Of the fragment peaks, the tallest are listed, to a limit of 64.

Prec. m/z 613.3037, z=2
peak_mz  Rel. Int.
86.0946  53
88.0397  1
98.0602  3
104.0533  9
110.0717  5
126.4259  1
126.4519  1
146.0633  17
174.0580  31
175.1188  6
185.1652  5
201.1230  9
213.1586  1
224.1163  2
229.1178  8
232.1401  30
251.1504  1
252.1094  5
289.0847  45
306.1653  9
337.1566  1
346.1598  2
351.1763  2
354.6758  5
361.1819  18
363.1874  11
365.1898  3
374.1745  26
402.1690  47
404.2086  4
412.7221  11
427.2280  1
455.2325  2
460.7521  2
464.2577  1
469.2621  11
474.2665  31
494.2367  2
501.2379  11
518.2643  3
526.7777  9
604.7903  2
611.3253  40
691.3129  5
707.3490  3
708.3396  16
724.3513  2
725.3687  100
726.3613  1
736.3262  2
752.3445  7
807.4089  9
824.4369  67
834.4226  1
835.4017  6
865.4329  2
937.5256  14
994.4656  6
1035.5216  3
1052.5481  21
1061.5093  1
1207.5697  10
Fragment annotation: 175.1188 (y1), 232.1401 (y2), 361.1819 (y3), 474.2665 (y4), 611.3253 (y5), 306.1653 (y5++), 725.3687 (y6), 363.1874 (y6++), 824.4369 (y7), 412.7221 (y7++), 937.5256 (y8), 469.2621 (y8++), 1052.5481 (y9), 526.7777 (y9++), 174.0580 (b1), 289.0847 (b2), 402.1690 (b3), 501.2379 (b4), 752.3445 (b6), 994.4656 (b8), 708.3396 (y6-NH3), 354.6758 (y6-NH3++), 807.4089 (y7-NH3), 404.2086 (y7-NH3++), 460.7521 (y8-NH3++), 1035.5216 (y9-NH3), 518.2643 (y9-NH3++), 146.0633 (a1), 374.1745 (a3), 604.7903 (prec-NH3++), 185.1652 (internal LV-CO), 201.1230 (internal DL-CO), 213.1586 (internal LV), 224.1163 (internal NH-CO), 229.1178 (internal DL), 251.1504 (internal HL), 252.1094 (internal NH), 351.1763 (internal VNH), 365.1898 (internal NHL), 464.2577 (internal LVNH), 494.2367 (internal NHLE), 86.0946 (immonium L/I), 88.0397 (immonium D), 104.0533 (immonium M), 110.0717 (immonium H)
First choice: [Acetyl]-MDLVNHLEGR
Probability correct: 99%
Chemical formula: C51H84N16O17S | Calculated mass: 1224.5921 Da | Precursor error: +0.6 ppm | Matched intensity: 94% | Protein's organism: Sordaria macrospora | Order not fixed by the main ion series: none

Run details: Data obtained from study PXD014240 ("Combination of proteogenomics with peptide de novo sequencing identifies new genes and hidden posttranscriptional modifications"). Organism of origin: Sordaria macrospora. Sample conditions: strain: R19027 (wild type); genotype: wild type; genome: PRJNA391581; material: mycelium; time: 7 days; medium: BMM liquid medium; method: trypsin digestion, pH 8. Proteins were cut into peptides with trypsin.